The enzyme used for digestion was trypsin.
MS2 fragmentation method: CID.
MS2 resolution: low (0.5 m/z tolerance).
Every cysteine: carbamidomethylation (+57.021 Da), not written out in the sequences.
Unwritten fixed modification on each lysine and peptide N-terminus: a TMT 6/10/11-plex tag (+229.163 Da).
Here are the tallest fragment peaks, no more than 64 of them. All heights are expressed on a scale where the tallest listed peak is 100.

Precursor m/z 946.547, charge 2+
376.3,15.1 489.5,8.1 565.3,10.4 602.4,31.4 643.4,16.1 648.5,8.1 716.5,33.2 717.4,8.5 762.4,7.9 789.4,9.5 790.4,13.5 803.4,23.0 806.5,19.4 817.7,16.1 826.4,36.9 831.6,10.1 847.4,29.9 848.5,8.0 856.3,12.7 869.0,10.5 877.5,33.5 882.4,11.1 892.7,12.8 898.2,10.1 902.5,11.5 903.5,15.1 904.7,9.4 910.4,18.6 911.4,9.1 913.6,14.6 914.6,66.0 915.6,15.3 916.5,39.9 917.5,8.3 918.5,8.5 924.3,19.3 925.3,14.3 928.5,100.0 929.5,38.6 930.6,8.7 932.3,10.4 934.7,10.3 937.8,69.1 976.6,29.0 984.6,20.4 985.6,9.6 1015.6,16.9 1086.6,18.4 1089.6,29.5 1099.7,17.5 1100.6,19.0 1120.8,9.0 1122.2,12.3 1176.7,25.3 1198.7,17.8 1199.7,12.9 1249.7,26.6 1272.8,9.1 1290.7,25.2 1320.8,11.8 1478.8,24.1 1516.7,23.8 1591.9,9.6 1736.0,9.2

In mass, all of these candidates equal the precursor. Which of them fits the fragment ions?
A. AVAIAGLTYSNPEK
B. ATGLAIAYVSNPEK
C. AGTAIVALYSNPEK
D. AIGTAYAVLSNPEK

D, i.e. AIGTAYAVLSNPEK. The b and y ion matches total 9 for A, 14 for B, 12 for C and 19 for D.

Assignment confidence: 99%
Identified fragments: 376.3 -> y1+ | 602.4 -> y3+ | 643.4 -> b5+ | 716.5 -> y4+ | 717.4 -> y4+ M+1 | 803.4 -> y5+ | 806.5 -> b6+ | 877.5 -> b7+ | 916.5 -> y6+ | 917.5 -> y6+ M+1 | 937.8 -> prec-H2O++ | 976.6 -> b8+ | 1015.6 -> y7+ | 1086.6 -> y8+ | 1089.6 -> b9+ | 1176.7 -> b10+ | 1249.7 -> y9+ | 1272.8 -> b11-H2O+ | 1290.7 -> b11+ | 1320.8 -> y10+ | 1478.8 -> y12+ | 1516.7 -> b13+ | 1591.9 -> y13+